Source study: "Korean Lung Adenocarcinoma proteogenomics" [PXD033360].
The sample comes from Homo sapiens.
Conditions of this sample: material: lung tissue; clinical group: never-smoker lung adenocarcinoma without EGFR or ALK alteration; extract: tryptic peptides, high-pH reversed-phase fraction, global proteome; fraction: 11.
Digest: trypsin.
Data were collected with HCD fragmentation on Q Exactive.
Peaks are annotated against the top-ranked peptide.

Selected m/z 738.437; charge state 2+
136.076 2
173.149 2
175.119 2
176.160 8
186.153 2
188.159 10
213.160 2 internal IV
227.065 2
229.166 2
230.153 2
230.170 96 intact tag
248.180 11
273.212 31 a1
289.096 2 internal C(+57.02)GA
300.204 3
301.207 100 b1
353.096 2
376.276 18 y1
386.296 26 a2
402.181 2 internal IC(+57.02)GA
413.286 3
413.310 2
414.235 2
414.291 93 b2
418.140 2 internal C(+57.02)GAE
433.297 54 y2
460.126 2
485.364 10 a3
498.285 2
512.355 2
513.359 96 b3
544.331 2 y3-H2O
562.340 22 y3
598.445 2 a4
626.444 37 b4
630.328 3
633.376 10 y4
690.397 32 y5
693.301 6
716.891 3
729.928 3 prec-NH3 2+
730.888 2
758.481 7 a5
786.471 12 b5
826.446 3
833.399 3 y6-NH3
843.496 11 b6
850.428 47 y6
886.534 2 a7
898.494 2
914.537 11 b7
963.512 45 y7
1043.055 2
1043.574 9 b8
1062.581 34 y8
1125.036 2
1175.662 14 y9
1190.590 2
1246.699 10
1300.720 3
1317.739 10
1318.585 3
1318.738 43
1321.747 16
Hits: {"(+229.16)-AIVIC(+57.02)GAEGK(+229.16)": 0.99}
Mods: a TMT 6/10/11-plex tag on the N-terminus, carbamidomethylation on C5 and a TMT 6/10/11-plex tag on K10
Elemental formula: C59[13C]8H116N14[15N]2O18S
Calculated mass: 1474.8583 Da
Matched intensity: 83%
Cleavages seen: 9 of 9
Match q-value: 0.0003
Source protein: Peroxisomal bifunctional enzyme (EHHADH, Q08426)
Location: 47-56
Observed mass: 1474.859 Da
Residues the ladder does not order: none